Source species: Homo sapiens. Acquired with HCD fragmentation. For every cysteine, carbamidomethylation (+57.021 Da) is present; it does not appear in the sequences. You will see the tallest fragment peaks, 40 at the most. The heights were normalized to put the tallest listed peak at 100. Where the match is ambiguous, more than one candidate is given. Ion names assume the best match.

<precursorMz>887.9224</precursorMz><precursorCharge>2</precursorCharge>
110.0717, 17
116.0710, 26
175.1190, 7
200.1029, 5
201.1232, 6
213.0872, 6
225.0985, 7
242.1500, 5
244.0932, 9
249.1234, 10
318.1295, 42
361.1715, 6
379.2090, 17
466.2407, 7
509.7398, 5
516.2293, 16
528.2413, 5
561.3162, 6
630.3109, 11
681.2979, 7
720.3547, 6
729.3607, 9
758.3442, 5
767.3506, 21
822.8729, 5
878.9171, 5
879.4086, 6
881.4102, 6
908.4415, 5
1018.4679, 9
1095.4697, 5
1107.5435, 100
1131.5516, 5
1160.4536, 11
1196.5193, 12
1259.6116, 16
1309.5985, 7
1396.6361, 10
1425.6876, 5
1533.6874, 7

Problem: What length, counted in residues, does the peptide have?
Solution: It contains 16 residues.

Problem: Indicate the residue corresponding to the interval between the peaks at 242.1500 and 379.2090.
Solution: Taking the difference yields 137.0590, in agreement with histidine (H), residue mass 137.0589.

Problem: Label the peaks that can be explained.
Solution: 318.1295 y3, 767.3506 y14++, 379.2090 b3, 110.0717 immonium H, 1259.6116 b11, 516.2293 y5, 1196.5193 y11, 630.3109 b11++, 1396.6361 y13, 244.0932 QD internal, 729.3607 b13++, 1533.6874 y14, 225.0985 HS internal, 466.2407 b4, 1309.5985 y12, 561.3162 b5-H2O, 213.0872 PD internal, 201.1232 SI internal, 720.3547 b13-H2O++, 879.4086 prec-NH3++, 242.1500 b2, 1131.5516 b10, 200.1029 AQ internal, 1095.4697 y10, 758.3442 y14-H2O++, 822.8729 y15-NH3++, 878.9171 prec-H2O++

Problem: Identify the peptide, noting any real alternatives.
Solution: IQHSITAQDHQPTPDS (firm, 99%)